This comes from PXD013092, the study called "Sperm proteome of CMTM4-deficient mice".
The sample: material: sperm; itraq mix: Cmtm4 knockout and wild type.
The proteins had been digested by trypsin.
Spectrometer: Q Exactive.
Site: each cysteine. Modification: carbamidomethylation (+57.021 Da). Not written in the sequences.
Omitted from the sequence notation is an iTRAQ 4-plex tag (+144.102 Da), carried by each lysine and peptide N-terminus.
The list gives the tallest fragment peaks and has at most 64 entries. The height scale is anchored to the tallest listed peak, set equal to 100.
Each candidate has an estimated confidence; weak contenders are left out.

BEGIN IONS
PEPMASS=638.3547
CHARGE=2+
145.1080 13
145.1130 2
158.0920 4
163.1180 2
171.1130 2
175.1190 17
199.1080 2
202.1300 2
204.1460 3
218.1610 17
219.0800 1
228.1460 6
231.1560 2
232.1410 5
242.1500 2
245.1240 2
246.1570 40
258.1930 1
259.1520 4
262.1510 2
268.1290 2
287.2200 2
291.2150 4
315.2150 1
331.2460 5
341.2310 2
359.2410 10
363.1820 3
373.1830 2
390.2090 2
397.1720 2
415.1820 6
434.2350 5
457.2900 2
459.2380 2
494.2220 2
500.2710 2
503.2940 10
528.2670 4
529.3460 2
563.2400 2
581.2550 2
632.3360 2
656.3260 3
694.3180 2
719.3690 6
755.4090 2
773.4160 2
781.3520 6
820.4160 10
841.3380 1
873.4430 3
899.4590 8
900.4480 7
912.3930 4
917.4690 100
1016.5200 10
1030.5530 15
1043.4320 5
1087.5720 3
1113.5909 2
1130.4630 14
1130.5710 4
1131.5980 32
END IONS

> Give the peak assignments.
y1 +R = 175.1190, y2 +S = 262.1510, y3 +Q = 390.2090, y4 +L = 503.2940, y5 +E = 632.3360, y6 +S = 719.3690, y7 +T = 820.4160, y8 +P = 917.4690, y8++ = 459.2380, y9 +I = 1030.5530, b1 +T = 246.1570, b2 +I = 359.2410, b6 = 773.4160, y1-NH3 = 158.0920, y2-NH3 = 245.1240, y3-NH3 = 373.1830, y8-H2O = 899.4590, y8-NH3 = 900.4480, b2-H2O = 341.2310, b6-H2O = 755.4090, a1 = 218.1610, a2 = 331.2460, internal PT-CO = 171.1130, internal PT = 199.1080, internal LQ = 242.1500, internal PTSE = 415.1820, internal PTSEL = 528.2670, internal PTSELQ = 656.3260, whole tag = 145.1080

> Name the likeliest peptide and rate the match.
TIPTSELQSR
Conf.: 99%